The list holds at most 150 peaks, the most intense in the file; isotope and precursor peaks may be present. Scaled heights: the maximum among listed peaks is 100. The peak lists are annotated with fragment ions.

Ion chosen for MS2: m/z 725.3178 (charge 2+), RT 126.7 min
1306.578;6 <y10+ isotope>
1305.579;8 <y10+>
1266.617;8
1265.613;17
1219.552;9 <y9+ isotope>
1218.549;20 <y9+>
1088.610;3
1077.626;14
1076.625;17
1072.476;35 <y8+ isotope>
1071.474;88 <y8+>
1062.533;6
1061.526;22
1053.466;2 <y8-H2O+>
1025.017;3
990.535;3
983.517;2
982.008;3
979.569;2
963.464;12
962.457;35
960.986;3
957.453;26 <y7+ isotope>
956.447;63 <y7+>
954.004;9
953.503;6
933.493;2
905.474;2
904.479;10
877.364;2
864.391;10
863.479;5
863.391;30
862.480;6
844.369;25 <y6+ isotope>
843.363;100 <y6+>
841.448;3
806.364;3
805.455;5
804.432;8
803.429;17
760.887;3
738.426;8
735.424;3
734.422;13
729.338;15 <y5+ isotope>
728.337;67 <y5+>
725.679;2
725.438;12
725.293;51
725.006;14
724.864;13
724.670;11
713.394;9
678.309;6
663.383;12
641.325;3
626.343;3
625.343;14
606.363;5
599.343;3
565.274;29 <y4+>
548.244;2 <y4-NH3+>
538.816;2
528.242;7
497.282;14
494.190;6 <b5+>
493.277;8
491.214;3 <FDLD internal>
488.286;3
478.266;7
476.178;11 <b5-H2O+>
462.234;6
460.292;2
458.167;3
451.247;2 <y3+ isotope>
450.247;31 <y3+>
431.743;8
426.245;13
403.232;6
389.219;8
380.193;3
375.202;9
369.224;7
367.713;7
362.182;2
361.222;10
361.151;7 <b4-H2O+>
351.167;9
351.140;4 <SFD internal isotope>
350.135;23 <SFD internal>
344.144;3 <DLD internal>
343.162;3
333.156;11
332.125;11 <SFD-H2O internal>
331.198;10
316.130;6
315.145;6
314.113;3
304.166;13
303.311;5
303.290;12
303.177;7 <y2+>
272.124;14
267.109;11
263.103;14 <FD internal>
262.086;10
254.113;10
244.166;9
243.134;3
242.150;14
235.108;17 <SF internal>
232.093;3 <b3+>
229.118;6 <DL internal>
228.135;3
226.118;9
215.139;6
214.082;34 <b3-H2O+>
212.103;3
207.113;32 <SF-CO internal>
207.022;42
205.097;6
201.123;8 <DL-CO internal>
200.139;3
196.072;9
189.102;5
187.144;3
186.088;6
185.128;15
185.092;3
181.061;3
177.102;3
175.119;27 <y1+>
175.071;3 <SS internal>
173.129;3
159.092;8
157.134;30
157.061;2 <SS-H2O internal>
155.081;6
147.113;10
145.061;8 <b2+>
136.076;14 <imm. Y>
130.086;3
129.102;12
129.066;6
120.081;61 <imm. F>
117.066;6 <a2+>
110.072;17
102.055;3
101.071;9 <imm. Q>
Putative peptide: GSSFDLDYDFQR
Confidence: 99%
PTMs: none; Calculated mass: 1448.6208 Da; Share of listed intensity explained: 47%; Organism: Mus musculus; Neutral mass: 1448.621 Da

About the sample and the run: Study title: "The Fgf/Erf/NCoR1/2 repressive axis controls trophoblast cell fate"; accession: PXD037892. The biological material was derived from Mus musculus. Sample details: strain: TSGFP trophoblast stem cell line; material: trophoblast stem cells; genotype: Tbl1x-3xFlag overexpression; treatment: PD0325901; dose: 3 µM; extract: anti-FLAG co-immunoprecipitation of nuclear extract, on-bead digest; method: Q Exactive HF. The digest was prepared with trypsin. Note that fragmentation was by HCD.